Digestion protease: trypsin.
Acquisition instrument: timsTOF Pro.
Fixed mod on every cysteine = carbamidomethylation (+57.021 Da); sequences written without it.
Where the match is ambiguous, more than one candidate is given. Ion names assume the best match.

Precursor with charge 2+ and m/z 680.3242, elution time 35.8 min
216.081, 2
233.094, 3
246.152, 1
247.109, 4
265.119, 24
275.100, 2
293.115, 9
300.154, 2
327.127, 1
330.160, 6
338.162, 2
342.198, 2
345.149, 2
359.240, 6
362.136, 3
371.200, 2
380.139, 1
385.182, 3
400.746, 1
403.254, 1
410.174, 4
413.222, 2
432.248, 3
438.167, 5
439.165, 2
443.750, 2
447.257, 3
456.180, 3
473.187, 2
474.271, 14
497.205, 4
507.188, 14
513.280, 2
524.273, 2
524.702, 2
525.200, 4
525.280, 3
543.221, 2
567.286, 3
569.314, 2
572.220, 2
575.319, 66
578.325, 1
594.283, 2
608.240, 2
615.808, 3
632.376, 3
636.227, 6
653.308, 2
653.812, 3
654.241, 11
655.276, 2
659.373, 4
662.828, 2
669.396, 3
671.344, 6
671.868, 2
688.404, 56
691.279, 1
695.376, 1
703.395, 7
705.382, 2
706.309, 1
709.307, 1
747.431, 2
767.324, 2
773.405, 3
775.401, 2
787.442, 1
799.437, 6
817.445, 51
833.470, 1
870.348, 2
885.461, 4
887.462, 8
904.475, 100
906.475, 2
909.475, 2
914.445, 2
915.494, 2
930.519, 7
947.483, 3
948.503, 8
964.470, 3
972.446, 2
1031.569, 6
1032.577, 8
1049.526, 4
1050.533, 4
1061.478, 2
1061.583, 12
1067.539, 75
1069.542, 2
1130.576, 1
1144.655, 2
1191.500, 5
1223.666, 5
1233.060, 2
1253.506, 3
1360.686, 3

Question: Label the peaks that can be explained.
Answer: 359.24 is y3, 474.27 is y4, 575.32 is y5, 688.40 is y6, 817.45 is y7, 904.48 is y8, 1067.54 is y9, 615.81 is y10²⁺, 293.12 is b2, 456.18 is b3, 799.44 is y7-H2O, 887.46 is y8-NH3, 1049.53 is y9-H2O, 275.10 is b2-H2O, 438.17 is b3-H2O, 525.20 is b4-H2O, 654.24 is b5-H2O, 767.32 is b6-H2O, 265.12 is a2, 1050.53 is y9-H2O M+1

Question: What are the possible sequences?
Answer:
1. EYYSELTDIAR (99%)

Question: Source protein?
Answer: Protein BatD (BKM63_04760, A0A1J7CPL1), residues 208 to 218 (other genes whose proteins hold it: 1).

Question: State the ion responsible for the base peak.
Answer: You are looking at y8 at m/z 904.475, which corresponds to the last 8 residues (SELTDIAR), charge 1+.

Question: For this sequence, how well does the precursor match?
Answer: Compared with the calculated m/z (680.3250), the error amounts to -1.1 ppm.

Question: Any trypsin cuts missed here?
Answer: None.